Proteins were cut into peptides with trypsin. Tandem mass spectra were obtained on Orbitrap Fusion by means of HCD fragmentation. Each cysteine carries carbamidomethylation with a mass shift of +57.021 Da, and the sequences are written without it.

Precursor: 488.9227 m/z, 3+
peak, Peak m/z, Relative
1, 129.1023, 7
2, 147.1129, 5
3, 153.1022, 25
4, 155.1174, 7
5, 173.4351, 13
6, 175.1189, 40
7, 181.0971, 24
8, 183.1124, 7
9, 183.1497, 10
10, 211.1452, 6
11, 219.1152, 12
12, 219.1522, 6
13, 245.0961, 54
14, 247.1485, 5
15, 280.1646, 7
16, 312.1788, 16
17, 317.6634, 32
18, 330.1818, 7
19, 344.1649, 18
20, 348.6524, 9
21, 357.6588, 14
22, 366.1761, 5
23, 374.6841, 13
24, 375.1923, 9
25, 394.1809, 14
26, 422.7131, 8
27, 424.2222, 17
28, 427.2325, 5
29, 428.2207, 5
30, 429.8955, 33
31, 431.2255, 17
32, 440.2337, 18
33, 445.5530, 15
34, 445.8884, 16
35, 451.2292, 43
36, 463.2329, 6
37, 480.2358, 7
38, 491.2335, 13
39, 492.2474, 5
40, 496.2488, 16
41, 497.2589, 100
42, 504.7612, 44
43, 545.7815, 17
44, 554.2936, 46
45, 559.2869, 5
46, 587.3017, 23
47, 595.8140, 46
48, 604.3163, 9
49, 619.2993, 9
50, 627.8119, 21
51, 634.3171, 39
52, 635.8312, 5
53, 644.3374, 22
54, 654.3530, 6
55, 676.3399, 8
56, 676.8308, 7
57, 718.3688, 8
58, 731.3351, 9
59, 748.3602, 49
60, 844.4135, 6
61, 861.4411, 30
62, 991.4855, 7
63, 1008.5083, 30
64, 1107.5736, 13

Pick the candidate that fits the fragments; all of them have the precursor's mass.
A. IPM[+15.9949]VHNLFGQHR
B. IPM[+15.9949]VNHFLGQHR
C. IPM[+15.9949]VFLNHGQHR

IPM[+15.9949]VFLNHGQHR (C). Matched b and y ions by option: 12 for A, 12 for B and 18 for C.

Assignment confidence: 99%
Annotated peaks: 175.12 -> y1; 312.18 -> y2; 440.23 -> y3; 497.26 -> y4; 634.32 -> y5; 317.66 -> y5(2+); 748.36 -> y6; 374.68 -> y6(2+); 861.44 -> y7; 431.23 -> y7(2+); 1008.51 -> y8; 504.76 -> y8(2+); 1107.57 -> y9; 554.29 -> y9(2+); 627.81 -> y10(2+); 676.34 -> y11(2+); 451.23 -> y11(3+); 211.15 -> b2; 604.32 -> b5; 480.24 -> y4-NH3; 731.34 -> y6-NH3; 844.41 -> y7-NH3; 422.71 -> y7-NH3(2+); 991.49 -> y8-NH3; 496.25 -> y8-NH3(2+); 545.78 -> y9-NH3(2+); 595.81 -> y10-CH4SO(2+); 619.30 -> y10-NH3(2+); 644.34 -> y11-CH4SO(2+); 183.15 -> a2; 330.18 -> a3; 245.10 -> int PM[+15.9949]; 344.16 -> int PM[+15.9949]V; 394.18 -> int M[+15.9949]VF; 491.23 -> int PM[+15.9949]VF